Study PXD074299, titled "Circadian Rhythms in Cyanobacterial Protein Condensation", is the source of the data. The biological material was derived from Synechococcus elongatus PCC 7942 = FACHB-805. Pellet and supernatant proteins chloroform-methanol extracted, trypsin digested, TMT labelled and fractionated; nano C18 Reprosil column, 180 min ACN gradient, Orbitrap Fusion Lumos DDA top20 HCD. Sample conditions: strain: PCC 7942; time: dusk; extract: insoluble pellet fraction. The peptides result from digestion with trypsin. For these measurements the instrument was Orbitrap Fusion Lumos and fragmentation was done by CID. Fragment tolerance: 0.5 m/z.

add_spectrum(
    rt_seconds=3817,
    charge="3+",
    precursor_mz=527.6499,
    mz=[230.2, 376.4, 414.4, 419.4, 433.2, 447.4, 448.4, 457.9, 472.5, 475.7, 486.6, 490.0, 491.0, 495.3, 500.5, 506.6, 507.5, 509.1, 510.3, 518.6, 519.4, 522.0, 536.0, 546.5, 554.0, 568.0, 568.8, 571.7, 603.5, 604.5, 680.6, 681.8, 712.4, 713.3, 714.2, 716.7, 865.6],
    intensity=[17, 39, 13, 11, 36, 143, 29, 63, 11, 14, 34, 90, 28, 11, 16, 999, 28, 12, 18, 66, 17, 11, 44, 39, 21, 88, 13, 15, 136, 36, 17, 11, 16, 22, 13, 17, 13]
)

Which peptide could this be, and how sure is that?
[+229.1629]-RGM[+15.9949]GAFLGVAK[+229.1629] (99%)

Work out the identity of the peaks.
376.4 → y1
433.2 → b6^2
447.4 → y2
448.4 → y2+i
490.0 → b7^2
518.6 → b8^2
546.5 → y3
568.0 → b9^2
603.5 → y4 or b10^2

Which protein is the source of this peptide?
Probable cytosol aminopeptidase (pepA, O06865), residues 218 to 228.

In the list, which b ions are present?
b6, b7, b8 and b9.